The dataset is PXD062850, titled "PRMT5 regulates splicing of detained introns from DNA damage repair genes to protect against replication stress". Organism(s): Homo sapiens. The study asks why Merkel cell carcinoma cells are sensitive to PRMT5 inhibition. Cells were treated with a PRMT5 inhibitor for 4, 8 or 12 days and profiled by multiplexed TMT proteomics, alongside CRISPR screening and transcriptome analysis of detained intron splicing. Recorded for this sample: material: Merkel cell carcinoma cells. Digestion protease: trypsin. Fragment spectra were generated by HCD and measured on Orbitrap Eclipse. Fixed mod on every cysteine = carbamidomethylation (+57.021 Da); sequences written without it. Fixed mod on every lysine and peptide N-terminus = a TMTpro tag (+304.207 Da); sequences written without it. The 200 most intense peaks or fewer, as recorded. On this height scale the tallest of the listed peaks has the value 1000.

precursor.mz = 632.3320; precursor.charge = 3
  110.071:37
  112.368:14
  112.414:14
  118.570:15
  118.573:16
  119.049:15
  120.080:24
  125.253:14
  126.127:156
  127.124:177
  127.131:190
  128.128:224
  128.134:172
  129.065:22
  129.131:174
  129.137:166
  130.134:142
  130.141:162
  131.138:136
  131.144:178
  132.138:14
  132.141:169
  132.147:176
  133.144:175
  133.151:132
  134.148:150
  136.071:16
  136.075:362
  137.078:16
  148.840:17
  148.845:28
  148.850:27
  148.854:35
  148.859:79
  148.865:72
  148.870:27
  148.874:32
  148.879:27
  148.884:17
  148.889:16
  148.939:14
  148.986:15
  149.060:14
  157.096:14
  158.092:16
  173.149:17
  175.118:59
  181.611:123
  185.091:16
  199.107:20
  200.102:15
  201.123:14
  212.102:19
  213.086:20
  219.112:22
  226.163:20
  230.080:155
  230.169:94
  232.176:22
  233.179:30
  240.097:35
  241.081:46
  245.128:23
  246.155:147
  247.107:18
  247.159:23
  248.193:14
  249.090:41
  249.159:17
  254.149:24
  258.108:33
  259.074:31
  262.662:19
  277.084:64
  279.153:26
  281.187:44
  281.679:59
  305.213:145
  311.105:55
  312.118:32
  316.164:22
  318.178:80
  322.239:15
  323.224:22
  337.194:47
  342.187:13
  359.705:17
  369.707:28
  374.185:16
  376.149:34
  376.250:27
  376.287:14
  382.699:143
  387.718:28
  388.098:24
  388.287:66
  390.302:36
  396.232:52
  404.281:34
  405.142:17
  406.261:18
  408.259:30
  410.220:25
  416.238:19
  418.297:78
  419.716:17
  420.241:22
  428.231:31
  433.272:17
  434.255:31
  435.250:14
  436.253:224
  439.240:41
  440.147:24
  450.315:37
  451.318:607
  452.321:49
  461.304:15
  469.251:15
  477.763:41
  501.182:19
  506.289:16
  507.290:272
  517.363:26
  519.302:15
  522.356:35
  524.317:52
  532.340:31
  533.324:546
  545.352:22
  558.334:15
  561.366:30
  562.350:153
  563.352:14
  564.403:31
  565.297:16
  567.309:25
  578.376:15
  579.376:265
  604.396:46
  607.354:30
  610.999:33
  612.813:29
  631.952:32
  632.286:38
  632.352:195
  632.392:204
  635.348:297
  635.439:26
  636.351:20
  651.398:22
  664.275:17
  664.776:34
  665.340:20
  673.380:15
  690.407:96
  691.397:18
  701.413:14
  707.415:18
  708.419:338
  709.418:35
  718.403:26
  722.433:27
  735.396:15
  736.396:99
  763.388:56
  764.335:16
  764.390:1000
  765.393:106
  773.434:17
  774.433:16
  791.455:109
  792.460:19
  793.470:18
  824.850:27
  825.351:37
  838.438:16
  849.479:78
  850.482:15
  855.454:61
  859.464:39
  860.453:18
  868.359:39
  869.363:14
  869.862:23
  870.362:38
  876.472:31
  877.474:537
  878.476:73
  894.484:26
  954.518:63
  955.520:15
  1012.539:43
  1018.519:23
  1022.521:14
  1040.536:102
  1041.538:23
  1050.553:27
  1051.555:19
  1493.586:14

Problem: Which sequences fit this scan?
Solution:
- MAQELYM[Oxidation]EQK | 99%

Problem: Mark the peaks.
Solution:
451.32  y1
226.16  y1 2+
579.38  y2
708.42  y3
855.45  y4
428.23  y4 2+
1018.52  y5
436.25  b1
507.29  b2
635.35  b3
764.39  b4
877.47  b5
1040.54  b6
561.37  y2-H2O
562.35  y2-NH3
281.68  y2-NH3 2+
690.41  y3-H2O
691.40  y3-NH3
791.46  y4-CH4SO
396.23  y4-CH4SO 2+
419.72  y4-NH3 2+
954.52  y5-CH4SO
859.46  b5-H2O
860.45  b5-NH3
1022.52  b6-H2O
408.26  a1
607.35  a3
736.40  a4
849.48  a5
1012.54  a6
611.00  precursor-CH4SO 3+
200.10  int(AQ)
240.10  int(QE-H2O)
249.09  int(M[Oxidation]E-CO)
258.11  int(QE)
259.07  int(M[Oxidation]E-H2O)
277.08  int(M[Oxidation]E)
311.11  int(YM[Oxidation])
405.14  int(M[Oxidation]EQ)
440.15  int(YM[Oxidation]E)
136.08  Y immonium
305.21  whole tag
126.13  reporter
127.12  reporter
127.13  reporter
128.13  reporter
128.13  reporter
129.13  reporter
129.14  reporter
130.13  reporter
130.14  reporter
131.14  reporter
131.14  reporter
132.14  reporter
132.14  reporter
132.15  reporter
133.14  reporter
133.15  reporter
134.15  reporter
137.08  Y immonium isotope
452.32  y1 isotope
563.35  y2-NH3 isotope
636.35  b3 isotope
709.42  y3 isotope
765.39  b4 isotope
792.46  y4-CH4SO isotope
793.47  y4-CH4SO 2nd isotope
850.48  a5 isotope
878.48  b5 isotope
955.52  y5-CH4SO isotope
1041.54  b6 isotope